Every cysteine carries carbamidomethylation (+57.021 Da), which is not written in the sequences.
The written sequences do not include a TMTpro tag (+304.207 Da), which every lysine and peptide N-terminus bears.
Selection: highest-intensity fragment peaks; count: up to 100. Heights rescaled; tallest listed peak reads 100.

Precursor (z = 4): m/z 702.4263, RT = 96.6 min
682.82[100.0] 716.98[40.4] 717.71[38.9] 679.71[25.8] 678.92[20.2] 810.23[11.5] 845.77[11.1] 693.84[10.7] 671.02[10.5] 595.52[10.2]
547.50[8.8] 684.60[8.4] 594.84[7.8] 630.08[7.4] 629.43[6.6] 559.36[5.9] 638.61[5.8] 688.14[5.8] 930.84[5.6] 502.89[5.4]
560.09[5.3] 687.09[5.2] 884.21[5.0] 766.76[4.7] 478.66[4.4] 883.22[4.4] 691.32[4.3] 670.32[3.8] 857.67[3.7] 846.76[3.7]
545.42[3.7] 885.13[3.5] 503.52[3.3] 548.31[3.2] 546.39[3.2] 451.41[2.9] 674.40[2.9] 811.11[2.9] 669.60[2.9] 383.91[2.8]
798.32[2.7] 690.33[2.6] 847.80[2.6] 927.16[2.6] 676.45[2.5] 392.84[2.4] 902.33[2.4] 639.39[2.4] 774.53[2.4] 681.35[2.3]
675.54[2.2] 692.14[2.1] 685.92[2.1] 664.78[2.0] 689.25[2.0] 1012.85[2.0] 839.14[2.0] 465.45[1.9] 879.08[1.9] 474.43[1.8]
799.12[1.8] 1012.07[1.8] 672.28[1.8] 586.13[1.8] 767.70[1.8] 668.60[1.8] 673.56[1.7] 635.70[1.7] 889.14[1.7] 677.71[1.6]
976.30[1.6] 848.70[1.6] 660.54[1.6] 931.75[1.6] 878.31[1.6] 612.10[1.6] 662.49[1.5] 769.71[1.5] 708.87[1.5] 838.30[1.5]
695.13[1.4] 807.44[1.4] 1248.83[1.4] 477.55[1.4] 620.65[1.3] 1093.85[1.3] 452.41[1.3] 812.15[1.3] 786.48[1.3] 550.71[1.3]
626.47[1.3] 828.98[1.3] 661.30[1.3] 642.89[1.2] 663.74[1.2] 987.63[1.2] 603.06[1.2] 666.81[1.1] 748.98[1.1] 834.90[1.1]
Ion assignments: 451.41 [y1 +K] | 547.50 [y4²⁺ +PLK] | 716.98 [y7²⁺ +PNQ] | 810.23 [y9²⁺ +SV] | 845.77 [y10²⁺ +A] | 902.33 [y11²⁺ +I] | 930.84 [y12²⁺ +G] | 594.84 [b9²⁺] | 857.67 [b14²⁺] | 678.92 [b11-H2O²⁺]
Leading candidate: AAVHTYGIASVPNQPLKK, 99%
Modified residues: only the fixed ones; Calculated monoisotopic mass: 2805.6687 Da; Share of listed intensity explained: 22%; Bond coverage: 7 of 17; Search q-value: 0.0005; Protein match: Probable ATP-dependent RNA helicase DDX20 (DDX20, Q9UHI6); Observed mass: 2805.676 Da; Order not fixed by the main ion series: A1-Y6, S10-V11, P12-Q14, P15-K17

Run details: The sample comes from Homo sapiens. Conditions of this sample: strain: HEK293A; material: cells; extract: streptavidin pulldown of biotinylated proteins; multiplexed conditions: Galphaq(Q209L)-TurboID, Galphaq(wild type)-TurboID, TurboID-CaaX control. enzyme=trypsin. Spectra from Orbitrap Fusion, fragmentation method CID. MS2 resolution: low (0.5 m/z tolerance).